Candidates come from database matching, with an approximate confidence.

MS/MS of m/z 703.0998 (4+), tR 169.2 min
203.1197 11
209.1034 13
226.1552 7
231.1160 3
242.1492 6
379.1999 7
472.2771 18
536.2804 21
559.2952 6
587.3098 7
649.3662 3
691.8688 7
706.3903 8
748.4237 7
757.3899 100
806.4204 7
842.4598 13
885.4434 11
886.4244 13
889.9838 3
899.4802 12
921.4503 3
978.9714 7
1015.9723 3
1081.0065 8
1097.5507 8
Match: HAVEVLGFDAC[+57.0215]LDHRAPDFAEQLAK
How sure: strong, 90%
Alternatives: nothing close
Calculated monoisotopic mass: 2808.3653 Da
Precursor error: +1.7 ppm
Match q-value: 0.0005
Protein match: NADPH-dependent curcumin/dihydrocurcumin reductase (curA, Q88K17)
Protein positions: 189-213
Species: Pseudomonas putida
Neutral mass: 2808.370 Da
Order not shown by the fragments: H1-A2, V3-V5, D9-D13, H14-P17, D18-K25
Fragment ions:
209.1034: b2+
536.2804: b5+
649.3662: b6+
691.8688: y12++
706.3903: b7+
921.4503: y8+
978.9714: y17++
1081.0065: y19++

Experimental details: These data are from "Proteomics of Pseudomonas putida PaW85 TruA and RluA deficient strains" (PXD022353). The material is from Pseudomonas putida KT2440. Sample conditions: strain: PaW85 (KT2440 isogenic); material: whole cells; genotype: truA deletion; medium: M9 glucose + casamino acids; time: mid-log phase. The proteins were cleaved with trypsin. Data acquired on LTQ Orbitrap XL.